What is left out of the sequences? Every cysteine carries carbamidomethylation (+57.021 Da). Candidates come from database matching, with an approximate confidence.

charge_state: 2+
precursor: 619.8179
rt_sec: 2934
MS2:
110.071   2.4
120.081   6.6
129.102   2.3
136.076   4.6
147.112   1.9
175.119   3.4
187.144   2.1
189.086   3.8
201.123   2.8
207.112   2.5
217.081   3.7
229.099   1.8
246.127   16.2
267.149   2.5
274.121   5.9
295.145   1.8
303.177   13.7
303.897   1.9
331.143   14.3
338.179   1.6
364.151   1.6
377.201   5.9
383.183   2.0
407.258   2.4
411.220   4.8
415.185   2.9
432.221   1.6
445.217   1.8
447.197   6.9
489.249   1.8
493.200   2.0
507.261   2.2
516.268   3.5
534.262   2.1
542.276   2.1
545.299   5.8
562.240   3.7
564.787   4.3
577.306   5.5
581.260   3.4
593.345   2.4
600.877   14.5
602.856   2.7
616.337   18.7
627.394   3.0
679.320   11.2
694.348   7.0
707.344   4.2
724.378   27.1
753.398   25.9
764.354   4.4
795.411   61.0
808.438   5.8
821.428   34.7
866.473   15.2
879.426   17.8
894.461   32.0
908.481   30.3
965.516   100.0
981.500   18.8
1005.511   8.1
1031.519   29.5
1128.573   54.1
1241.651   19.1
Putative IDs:
* CLGIAFIW(+31.99)AR (prob. 85%)
* something else (prob. 15%)
PTMs: dioxidation on W8; Bond coverage: 6 of 9; Neutral mass: 1237.621 Da
Peak assignments:
imm(F): 120.081
y1: 175.119
a2: 246.127
b2: 274.121
b3: 331.143
y3-NH3: 447.197
y4: 577.306
y5-NH3: 707.344
y5: 724.378
y6: 795.411
y8: 965.516

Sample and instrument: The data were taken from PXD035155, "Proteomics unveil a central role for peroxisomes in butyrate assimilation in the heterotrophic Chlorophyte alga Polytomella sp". Source species: Polytomella sp. SAG 198.80. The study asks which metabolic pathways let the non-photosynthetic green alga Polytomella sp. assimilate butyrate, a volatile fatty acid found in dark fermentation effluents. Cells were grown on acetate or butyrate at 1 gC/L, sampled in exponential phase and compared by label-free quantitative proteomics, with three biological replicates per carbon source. Experimental condition: strain: SAG 198.80; material: cells; medium: HAP medium with acetate (1 gC/L); time: exponential growth phase. Digestion was done with trypsin. What were the spectra measured on? Q Exactive HF.